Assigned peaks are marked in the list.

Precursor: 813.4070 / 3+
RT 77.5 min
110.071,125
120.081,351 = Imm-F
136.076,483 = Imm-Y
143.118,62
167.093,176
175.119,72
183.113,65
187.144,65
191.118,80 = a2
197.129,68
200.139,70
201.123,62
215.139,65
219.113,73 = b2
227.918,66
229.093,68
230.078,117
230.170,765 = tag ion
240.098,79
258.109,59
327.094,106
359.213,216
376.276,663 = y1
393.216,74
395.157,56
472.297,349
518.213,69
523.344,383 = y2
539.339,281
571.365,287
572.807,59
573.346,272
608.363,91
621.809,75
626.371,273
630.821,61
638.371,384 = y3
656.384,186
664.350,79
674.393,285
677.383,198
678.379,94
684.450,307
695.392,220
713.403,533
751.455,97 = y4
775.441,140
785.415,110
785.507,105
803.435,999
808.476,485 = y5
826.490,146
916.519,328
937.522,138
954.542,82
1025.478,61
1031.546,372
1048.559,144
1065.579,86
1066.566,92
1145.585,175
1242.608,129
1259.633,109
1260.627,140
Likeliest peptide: FAEDNFNNTYISTIGIDFK(tmt)
Posterior probability: 0.90
Next best: none
Precursor mass error: -0.5 ppm | Bonds covered: 6 of 18 | Species: Homo sapiens | Order not fixed by the main ion series: F1-A2, E3-I14

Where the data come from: The sample was taken from Homo sapiens. The sample: strain: HEK293; material: cell lysate; treatment: anti-myc co-immunoprecipitation (PMP22 bait); extract: anti-myc immunoprecipitate; method: TMT 6-plex, MudPIT LC-MS/MS. The peptides come from proteins digested with trypsin. The data were collected using HCD fragmentation.